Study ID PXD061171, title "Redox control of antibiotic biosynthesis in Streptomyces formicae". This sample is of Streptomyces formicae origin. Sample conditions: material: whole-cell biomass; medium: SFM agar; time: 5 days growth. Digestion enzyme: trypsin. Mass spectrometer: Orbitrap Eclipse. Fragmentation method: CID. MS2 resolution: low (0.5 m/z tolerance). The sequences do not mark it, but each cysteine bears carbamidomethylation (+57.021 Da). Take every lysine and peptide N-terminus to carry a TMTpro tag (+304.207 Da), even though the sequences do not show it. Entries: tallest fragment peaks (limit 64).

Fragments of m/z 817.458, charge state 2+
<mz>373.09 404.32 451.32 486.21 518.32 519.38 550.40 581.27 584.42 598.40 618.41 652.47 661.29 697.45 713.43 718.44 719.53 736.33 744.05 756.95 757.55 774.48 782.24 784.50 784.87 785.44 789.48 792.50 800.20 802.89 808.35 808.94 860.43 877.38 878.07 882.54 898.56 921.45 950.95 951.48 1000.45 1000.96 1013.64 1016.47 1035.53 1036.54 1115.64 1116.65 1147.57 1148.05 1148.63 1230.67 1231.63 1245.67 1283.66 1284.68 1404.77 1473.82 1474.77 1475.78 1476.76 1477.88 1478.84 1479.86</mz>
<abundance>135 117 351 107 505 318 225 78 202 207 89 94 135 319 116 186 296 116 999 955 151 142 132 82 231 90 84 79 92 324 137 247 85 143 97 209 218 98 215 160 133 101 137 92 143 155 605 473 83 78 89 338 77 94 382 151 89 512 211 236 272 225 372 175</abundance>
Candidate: VDAAINLDELTR
Reliability: 99%
Modified residues: only the fixed ones | Molecular formula: C64[13C]7H121N17[15N]2O24 | Explained intensity: 16% | Backbone bonds with an ion: 6 of 11 | Protein: Malonyl CoA-acyl carrier protein transacylase (KY5_7336, A0A291QLK1) | Position in protein: 7902-7913 | Species: Streptomyces formicae | Neutral mass: 1632.901 Da | Residues whose order the peaks leave open: N6-D8, L10-R12
Fragment matches:
m/z 404.32: b1
m/z 518.32: y4
m/z 661.29: b4
m/z 774.48: b5
m/z 808.35: prec-H2O 2+
m/z 860.43: y7
m/z 1115.64: y10
m/z 1230.67: y11
m/z 1231.63: y11 M+1
m/z 1245.67: b9